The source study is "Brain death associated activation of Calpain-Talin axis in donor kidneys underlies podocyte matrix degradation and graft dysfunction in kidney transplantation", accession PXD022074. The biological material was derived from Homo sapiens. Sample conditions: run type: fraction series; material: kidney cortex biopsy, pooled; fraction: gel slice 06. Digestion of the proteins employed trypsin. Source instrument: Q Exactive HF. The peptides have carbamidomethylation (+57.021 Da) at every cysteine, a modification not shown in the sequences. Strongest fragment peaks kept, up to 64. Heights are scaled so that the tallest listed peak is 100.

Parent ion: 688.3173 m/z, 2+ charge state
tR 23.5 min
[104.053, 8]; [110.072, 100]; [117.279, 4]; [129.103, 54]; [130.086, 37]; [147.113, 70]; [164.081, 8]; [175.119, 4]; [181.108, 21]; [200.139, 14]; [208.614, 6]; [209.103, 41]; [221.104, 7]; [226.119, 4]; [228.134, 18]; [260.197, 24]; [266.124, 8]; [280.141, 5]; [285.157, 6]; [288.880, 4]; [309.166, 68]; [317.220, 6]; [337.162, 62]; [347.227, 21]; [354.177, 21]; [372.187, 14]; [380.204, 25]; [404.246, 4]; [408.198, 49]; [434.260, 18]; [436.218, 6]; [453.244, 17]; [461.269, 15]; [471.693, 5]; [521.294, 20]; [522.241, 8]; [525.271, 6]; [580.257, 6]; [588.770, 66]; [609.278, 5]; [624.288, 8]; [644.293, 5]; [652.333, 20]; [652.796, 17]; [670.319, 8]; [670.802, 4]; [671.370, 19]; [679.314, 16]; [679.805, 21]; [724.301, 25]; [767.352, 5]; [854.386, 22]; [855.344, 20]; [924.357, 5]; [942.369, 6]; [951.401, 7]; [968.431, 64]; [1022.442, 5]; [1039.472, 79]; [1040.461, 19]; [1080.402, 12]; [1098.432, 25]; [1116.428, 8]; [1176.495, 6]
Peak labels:
- imm(M), 104.053
- imm(H), 110.072
- y(1)-H2O, 129.103
- y(1)-NH3, 130.086
- y(1), 147.113
- int(AH-CO), 181.108
- int(AH), 209.103
- y(2), 260.197
- int(GAH), 266.124
- int(AHA), 280.141
- a(4), 309.166
- b(4), 337.162
- y(3), 347.227
- a(5), 380.204
- b(5), 408.198
- y(4), 434.260
- b(10)^2, 471.693
- y(5), 521.294
- b(6), 522.241
- y(11)-NH3^2, 580.257
- y(11)^2, 588.770
- b(7), 609.278
- y(12)^2, 624.288
- y(13)-NH3^2, 644.293
- y(6), 652.333
- y(13)^2, 652.796
- precursor-H2O^2, 679.314
- precursor-NH3^2, 679.805
- b(8), 724.301
- y(7), 767.352
- y(8), 854.386
- b(9), 855.344
- b(10)-H2O, 924.357
- b(10), 942.369
- y(9)-NH3, 951.401
- y(9), 968.431
- y(10)-NH3, 1022.442
- y(10), 1039.472
- b(12)-H2O, 1098.432
- b(12), 1116.428
Peptide candidates:
1. AGAHANSDMSSSLK 0.99
PTMs: none
Explained intensity: 82%
Backbone bonds with an ion: 13 of 13
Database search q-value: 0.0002
Protein match: Solute carrier family 23 member 1 (SLC23A1, Q9UHI7)
Residues: 529-542
Taxon: Homo sapiens
Measured neutral mass: 1374.620 Da
Order not shown by the fragments: none